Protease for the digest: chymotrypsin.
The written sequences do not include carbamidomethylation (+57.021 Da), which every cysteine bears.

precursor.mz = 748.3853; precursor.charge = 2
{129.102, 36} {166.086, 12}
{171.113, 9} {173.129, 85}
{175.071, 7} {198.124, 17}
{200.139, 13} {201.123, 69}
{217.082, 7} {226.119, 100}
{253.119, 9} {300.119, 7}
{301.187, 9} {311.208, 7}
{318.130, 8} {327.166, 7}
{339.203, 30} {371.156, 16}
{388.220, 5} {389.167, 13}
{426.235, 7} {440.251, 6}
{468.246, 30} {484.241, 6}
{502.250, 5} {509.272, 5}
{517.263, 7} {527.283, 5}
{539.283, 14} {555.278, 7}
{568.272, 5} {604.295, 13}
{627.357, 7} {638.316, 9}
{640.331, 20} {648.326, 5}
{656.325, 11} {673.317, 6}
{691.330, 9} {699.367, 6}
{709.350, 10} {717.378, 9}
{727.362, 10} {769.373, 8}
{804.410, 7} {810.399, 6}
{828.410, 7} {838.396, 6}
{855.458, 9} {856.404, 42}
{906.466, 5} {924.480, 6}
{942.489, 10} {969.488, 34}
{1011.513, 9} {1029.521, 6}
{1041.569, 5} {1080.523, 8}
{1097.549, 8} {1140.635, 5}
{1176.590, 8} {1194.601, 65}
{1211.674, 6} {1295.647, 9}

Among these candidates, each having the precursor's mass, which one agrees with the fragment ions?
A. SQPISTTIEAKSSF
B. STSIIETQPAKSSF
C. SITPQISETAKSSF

C, which is SITPQISETAKSSF. Matching b and y ions: 5 for A, 4 for B and 14 for C.

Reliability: very strong
Identified fragments: 226.119: internal-PQ; 173.129: a2; 201.123: b2; 1194.601: y11; 856.404: y8; 969.488: y9; 339.203: internal-PQI; 468.246: y4; 640.331: y6; 198.124: internal-PQ-CO; 539.283: y5; 200.139: internal-AK; 389.167: internal-SETA; 166.086: y1; 656.325: internal-PQISET; 301.187: internal-TAK; 253.119: y2; 1295.647: y12; 1176.590: y11-H2O; 1097.549: y10; 1080.523: y10-NH3; 769.373: y7; 318.130: internal-SET; 426.235: internal-PQIS; 217.082: internal-SE; 300.119: internal-SET-H2O; 175.071: internal-SS; 555.278: internal-PQISE; 327.166: internal-TPQ; 440.251: internal-ITPQ; 838.396: y8-H2O; 527.283: b5; 509.272: b5-H2O; 388.220: internal-TAKS; 648.326: y12^2